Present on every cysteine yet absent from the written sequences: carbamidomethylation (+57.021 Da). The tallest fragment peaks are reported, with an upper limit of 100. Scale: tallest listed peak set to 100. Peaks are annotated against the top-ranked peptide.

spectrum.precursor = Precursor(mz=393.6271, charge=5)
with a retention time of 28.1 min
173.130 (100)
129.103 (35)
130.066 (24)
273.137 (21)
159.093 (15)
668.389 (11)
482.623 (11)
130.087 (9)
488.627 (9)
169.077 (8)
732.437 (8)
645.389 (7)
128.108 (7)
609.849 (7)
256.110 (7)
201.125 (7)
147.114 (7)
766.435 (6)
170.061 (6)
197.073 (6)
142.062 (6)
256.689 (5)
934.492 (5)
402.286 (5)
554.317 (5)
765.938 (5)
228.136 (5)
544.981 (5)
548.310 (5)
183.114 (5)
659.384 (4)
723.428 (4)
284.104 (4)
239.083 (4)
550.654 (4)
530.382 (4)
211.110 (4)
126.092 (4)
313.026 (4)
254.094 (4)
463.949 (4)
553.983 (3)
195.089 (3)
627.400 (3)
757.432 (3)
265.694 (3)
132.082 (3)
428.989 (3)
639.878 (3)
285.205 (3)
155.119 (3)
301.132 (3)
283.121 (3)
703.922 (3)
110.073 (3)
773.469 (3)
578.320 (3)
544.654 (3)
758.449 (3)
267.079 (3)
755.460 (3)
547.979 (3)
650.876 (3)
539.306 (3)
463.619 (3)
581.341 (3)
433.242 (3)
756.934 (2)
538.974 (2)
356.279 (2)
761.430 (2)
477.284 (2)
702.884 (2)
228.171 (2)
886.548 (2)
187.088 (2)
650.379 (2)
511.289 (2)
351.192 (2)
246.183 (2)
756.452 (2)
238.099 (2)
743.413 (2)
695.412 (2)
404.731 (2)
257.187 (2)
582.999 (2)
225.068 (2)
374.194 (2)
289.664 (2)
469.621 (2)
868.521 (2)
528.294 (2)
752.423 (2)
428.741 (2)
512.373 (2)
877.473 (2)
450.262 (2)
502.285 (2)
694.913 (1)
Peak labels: imm. H 110.073; y1-18 129.103; y1-17 130.087; y1 147.114; imm. W 159.093; a2 173.130; b2-18 183.114; b2 201.125; y2-18 228.171; y2 246.183; y4^2+ 265.694; int(GHR) 351.192; int(GHRV) 450.262; y11^3+ 469.621; y12^3+ 488.627; y4-18 512.373; int(QDRK) 528.294; y4 530.382; y13^3+ 550.654; y5-18 627.400; y11-17^2+ 695.412; y11^2+ 703.922; y12-18^2+ 723.428; y12^2+ 732.437; y6-18 755.460; y6 773.469; y7 886.548
Leading candidate: SLNWGHRVQLQDRKVK
Assignment confidence: 0.99
Monoisotopic mass: 1963.0864 Da; Share of listed intensity explained: 44%; Bonds covered: 9 of 15; Protein's organism: Homo sapiens; Observed mass: 1963.099 Da

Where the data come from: The analysed material came from Homo sapiens. Enzyme: trypsin. Dissociation method: HCD.